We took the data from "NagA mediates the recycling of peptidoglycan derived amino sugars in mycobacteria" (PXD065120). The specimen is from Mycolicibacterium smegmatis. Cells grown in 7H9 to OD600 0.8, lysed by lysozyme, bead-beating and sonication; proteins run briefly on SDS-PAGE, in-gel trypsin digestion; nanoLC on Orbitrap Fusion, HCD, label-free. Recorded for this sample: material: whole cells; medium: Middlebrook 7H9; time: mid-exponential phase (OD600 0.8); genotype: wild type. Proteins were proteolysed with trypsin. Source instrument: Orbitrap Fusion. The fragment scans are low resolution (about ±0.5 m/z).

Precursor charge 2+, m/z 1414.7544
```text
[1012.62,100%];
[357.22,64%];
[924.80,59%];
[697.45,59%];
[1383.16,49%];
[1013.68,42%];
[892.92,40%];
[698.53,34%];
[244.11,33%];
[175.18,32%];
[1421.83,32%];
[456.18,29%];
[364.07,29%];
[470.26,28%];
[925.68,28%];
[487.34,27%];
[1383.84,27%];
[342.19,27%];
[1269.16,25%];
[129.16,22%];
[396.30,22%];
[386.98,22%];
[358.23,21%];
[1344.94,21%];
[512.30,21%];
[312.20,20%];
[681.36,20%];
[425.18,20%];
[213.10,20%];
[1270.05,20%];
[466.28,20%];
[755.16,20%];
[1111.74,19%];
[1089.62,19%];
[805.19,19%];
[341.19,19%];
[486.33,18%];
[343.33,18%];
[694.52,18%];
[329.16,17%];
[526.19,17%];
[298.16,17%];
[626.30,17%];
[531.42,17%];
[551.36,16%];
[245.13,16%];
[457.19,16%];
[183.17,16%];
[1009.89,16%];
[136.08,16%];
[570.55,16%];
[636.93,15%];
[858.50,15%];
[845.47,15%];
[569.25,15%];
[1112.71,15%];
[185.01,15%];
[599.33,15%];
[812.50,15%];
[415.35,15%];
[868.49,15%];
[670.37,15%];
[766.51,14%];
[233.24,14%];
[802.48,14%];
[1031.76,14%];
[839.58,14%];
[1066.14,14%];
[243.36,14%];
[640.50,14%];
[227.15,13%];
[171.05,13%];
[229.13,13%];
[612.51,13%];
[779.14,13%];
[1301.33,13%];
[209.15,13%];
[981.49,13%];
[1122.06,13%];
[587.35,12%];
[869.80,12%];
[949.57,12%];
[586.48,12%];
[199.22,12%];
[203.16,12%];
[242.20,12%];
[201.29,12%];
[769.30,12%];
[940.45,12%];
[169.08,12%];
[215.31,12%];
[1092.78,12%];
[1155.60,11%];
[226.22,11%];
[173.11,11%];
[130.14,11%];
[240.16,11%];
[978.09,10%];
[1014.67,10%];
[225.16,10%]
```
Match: LDGALVELGLPEHPM[Oxidation]EVPAFPLLAQR (confidence 0.99)
Modified residues: oxidation on M15; Chemical formula: C129H206N32O37S; Monoisotopic mass: 2827.4942 Da; Cleavages seen: 12 of 25; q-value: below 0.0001; From protein: NADP-dependent alcohol dehydrogenase C 1 (adhc1, P0CH36); Location: 261-286; Neutral mass: 2827.494 Da
Annotated peaks: y9 at 1012.62 | b4 at 357.22 | y16(2+) at 924.80 | y6 at 697.45 | y9 iso1 at 1013.68 | y6 iso1 at 698.53 | y1 at 175.18 | b5 at 470.26 | y4 at 487.34 | b4 iso1 at 358.23 | y10 at 1111.74 | a4 at 329.16 | b6-18 at 551.36 | b6 at 569.25 | y10 iso1 at 1112.71 | b9 at 868.49 | a7 at 670.37 | y19(2+) at 1066.14 | b2 at 229.13 | b10 or y17(2+) at 981.49